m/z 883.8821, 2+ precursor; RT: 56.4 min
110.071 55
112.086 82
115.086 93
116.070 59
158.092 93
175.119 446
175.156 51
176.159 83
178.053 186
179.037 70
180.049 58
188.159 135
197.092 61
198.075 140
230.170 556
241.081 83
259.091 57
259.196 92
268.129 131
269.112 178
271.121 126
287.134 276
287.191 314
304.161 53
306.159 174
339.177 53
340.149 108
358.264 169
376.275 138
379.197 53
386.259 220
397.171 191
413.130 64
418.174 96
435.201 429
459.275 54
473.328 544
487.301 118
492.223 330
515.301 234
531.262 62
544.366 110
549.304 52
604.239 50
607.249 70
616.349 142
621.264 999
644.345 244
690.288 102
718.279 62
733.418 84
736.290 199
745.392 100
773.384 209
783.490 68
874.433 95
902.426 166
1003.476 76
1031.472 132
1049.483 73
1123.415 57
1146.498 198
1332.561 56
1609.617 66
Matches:
1) (tmt)-GVEEEEEDGEMRE [99%]
Chemical formula: C67[13C]4H112N17[15N]O32S; Calculated monoisotopic mass: 1765.7515 Da; Precursor mass error: -1.1 ppm; Precursor neutral mass: 1765.750 Da
Ions assigned:
621.264: y5
230.170: cleaved tag
435.201: y3
287.191: b1
287.134: y2-NH3
644.345: b4
515.301: b3
386.259: b2
773.384: b5
736.290: y6
1146.498: b8
358.264: a2
902.426: b6
616.349: a4
1031.472: b7
487.301: a3
745.392: a5
418.174: y3-NH3
874.433: a6
259.196: a1
241.081: internal EE-H2O
112.086: immonium R-NH3
1003.476: a7
718.279: y6-H2O
259.091: internal EE
1123.415: y9
1332.561: b10
304.161: y2
604.239: y5-NH3

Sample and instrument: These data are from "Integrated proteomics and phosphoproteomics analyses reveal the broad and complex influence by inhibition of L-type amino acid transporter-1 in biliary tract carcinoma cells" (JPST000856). The sample was taken from Homo sapiens. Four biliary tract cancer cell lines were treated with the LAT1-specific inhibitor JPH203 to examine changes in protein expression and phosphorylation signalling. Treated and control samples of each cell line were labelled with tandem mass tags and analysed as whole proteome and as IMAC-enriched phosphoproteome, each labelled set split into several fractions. The peptides come from proteins digested with trypsin. Spectrometer: Q Exactive.